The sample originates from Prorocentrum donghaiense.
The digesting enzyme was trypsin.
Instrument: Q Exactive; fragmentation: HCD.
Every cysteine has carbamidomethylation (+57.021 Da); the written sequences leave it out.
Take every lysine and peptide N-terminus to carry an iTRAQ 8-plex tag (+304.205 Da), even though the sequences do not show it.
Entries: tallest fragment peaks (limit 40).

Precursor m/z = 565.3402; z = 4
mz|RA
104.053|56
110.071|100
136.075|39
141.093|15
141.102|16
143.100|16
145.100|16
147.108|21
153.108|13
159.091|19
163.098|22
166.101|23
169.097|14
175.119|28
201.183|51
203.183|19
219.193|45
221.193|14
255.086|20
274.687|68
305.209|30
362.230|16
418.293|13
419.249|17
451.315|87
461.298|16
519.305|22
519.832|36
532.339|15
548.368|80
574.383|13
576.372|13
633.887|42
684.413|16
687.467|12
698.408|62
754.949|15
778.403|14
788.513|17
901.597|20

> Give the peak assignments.
immonium M = 104.053, immonium H = 110.071, y2 2+ = 274.687, intact tag = 305.209, b1 = 362.230, y1 = 451.315, b2 = 461.298, b7 2+ = 519.832, y2 = 548.368, b3 = 574.383, b8 2+ = 576.372, b9 2+ = 633.887, b4 = 687.467, b10 2+ = 698.408, b11 2+ = 754.949, b5 = 788.513, b6 = 901.597

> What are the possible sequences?
GVLITIHLDELAMPK, 99%

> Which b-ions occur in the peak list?
b1, b2, b3, b4, b5, b6, b7, b8, b9, b10 and b11.

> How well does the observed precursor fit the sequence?
Expected m/z 565.3405; deviation -0.5 ppm.

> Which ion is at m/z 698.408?
That's b10 2+ at m/z 698.408, in other words the first 10 residues (GVLITIHLDE), charge 2+.